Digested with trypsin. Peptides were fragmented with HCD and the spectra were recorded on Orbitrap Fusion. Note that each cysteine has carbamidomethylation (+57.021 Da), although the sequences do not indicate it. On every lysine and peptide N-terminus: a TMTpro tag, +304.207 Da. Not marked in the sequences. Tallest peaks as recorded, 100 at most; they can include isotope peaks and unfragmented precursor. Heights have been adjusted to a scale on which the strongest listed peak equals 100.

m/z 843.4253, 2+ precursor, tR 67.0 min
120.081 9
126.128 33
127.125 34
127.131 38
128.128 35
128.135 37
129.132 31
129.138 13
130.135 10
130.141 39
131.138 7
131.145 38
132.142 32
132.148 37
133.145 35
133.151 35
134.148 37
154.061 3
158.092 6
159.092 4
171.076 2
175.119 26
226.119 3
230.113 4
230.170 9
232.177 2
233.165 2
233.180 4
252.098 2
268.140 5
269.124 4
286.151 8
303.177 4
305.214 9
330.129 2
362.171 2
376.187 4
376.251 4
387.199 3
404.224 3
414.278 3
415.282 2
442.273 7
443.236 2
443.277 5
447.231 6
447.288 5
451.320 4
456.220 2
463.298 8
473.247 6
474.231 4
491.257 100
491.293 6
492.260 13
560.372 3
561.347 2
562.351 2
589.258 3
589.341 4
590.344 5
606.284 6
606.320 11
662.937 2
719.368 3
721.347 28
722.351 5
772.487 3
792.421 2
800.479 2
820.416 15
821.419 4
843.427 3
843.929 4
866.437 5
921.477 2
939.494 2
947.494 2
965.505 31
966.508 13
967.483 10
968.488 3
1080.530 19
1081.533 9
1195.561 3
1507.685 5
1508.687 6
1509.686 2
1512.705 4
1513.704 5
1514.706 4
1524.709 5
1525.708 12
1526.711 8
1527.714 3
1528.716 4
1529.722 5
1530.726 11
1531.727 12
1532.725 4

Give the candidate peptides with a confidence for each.
WDDVFLDSTQR
How sure: 99%

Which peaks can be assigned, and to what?
| m/z | ion |
|---|---|
| 491.26 | y4 |
| 130.14 | reporter ion |
| 127.13 | reporter ion |
| 131.15 | reporter ion |
| 132.15 | reporter ion |
| 134.15 | reporter ion |
| 128.14 | reporter ion |
| 133.15 | reporter ion |
| 133.15 | reporter ion |
| 128.13 | reporter ion |
| 127.13 | reporter ion |
| 126.13 | reporter ion |
| 132.14 | reporter ion |
| 129.13 | reporter ion |
| 965.51 | y8 |
| 721.35 | b3 |
| 175.12 | y1 |
| 1080.53 | y9 |
| 820.42 | b4 |
| 966.51 | y8 13C |
| 492.26 | y4 13C |
| 129.14 | reporter ion |
| 606.32 | b2 |
| 130.14 | reporter ion |
| 967.48 | b5 |
| 1081.53 | y9 13C |
| 305.21 | whole tag |
| 120.08 | immonium F |
| 286.15 | y2-NH3 |
| 463.30 | a1 |
| 131.14 | reporter ion |
| 473.25 | y4-H2O |
| 606.28 | y5 |
| 158.09 | y1-NH3 |
| 491.29 | b1 |
| 722.35 | b3 13C |
| 866.44 | y7 |
| 474.23 | y4-NH3 |
| 303.18 | y2 |
| 376.19 | int. FLD |
| 159.09 | immonium W |
| 843.93 | prec²⁺ 13C |
| 821.42 | b4 13C |
| 230.11 | int. TQ |
| 589.26 | y5-NH3 |
| 843.43 | prec²⁺ |
| 968.49 | b5 13C |
| 1195.56 | y10 |
| 404.22 | y3 |
| 719.37 | y6 |
| 387.20 | y3-NH3 |
| 792.42 | a4 |
| 947.49 | y8-H2O |
| 362.17 | int. DVF |
| 330.13 | int. DDV |
| 939.49 | a5 |

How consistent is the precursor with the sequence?
m/z (calc) = 843.4263; error = -1.2 ppm.

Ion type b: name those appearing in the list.
b1, b2, b3, b4 and b5.